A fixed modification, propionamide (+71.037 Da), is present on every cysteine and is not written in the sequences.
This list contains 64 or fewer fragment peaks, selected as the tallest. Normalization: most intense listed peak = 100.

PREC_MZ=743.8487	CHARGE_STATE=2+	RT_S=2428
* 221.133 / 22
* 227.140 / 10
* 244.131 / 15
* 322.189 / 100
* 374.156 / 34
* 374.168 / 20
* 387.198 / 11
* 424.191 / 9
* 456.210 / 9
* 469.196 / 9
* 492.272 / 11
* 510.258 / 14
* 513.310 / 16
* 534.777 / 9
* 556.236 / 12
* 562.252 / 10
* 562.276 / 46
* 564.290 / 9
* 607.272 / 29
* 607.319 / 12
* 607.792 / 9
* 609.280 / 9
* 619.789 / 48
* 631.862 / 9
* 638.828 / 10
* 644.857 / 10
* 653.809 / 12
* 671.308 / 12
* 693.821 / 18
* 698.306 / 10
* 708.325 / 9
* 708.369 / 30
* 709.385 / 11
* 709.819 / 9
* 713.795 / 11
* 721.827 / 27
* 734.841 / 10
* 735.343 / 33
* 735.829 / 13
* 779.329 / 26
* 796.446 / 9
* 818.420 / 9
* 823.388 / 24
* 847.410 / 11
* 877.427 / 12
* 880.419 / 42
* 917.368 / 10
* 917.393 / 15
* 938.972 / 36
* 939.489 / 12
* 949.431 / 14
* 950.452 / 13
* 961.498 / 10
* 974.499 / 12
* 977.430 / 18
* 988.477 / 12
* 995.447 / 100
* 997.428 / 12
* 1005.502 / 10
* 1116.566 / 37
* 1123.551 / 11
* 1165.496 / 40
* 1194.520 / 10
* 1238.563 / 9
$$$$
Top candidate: TFDKN[Deamidated]GDGTIDFR [firm]
Modifications: deamidation on N5; Formula: C64H95N17O24; Monoisotopic mass: 1485.6736 Da; Precursor mass error: +6.2 ppm; Explained intensity: 48%; Backbone bonds with an ion: 8 of 12; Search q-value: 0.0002; Observed mass: 1485.683 Da; Stretches of unproven order: T1-F2, G8-T9, I10-D11, F12-R13
Ion assignments: y2 +FR at 322.189; y6 at 708.369; y7 +D at 823.388; y8 +G at 880.419; y9 +N[Deamidated] at 995.447; y10 +K at 1123.551; y10²⁺ at 562.276; y11 +D at 1238.563; y11²⁺ at 619.789; b5 at 607.272; b7 +GD at 779.329; b9²⁺ +GT at 469.196; b11 +ID at 1165.496; y9-H2O at 977.430; parent-H2O²⁺ at 734.841; parent-NH3²⁺ at 735.343; internal-DK at 244.131

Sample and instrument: The sample under study is from Homo sapiens. Proteins were subjected to digestion with trypsin. Which instrument? timsTOF Pro.